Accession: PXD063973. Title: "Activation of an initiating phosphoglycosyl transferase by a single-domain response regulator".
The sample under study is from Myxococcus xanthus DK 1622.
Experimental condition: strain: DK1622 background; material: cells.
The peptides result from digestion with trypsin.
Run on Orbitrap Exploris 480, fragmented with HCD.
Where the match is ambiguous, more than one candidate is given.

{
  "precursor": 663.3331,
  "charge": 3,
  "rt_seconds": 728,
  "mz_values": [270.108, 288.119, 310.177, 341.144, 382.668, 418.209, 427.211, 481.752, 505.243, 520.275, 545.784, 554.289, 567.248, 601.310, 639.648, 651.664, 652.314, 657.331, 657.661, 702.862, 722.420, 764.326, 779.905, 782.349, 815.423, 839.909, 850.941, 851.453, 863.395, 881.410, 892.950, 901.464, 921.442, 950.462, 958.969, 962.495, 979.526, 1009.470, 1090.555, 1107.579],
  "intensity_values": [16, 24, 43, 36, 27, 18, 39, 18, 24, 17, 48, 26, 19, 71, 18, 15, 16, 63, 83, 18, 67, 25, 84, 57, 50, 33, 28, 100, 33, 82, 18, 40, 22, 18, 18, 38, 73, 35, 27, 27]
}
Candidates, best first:
1. ADTAAHQSVQQEANKVYK: 99%
Elemental formula: C84H134N26O30; Theoretical neutral mass: 1986.9759 Da; Explained intensity: 92%
Peak labels:
- 270.108: b3-H2O
- 288.119: b3
- 310.177: y2
- 341.144: b4-H2O
- 382.668: b8-H2O²⁺
- 481.752: y8-NH3²⁺
- 505.243: b10²⁺
- 545.784: y9-NH3²⁺
- 554.289: y9²⁺
- 567.248: b6
- 601.310: y16³⁺
- 657.331: prec-H2O³⁺
- 657.661: prec-NH3³⁺
- 702.862: y12-NH3²⁺
- 722.420: y6
- 764.326: b8-H2O
- 779.905: y13²⁺
- 782.349: b8
- 815.423: y14²⁺
- 839.909: b16²⁺
- 850.941: y15²⁺
- 851.453: y7
- 863.395: b9-H2O
- 881.410: b9
- 892.950: y16-NH3²⁺
- 901.464: y16²⁺
- 921.442: b17²⁺
- 950.462: y17-NH3²⁺
- 958.969: y17²⁺
- 962.495: y8-NH3
- 979.526: y8
- 1009.470: b10
- 1090.555: y9-NH3
- 1107.579: y9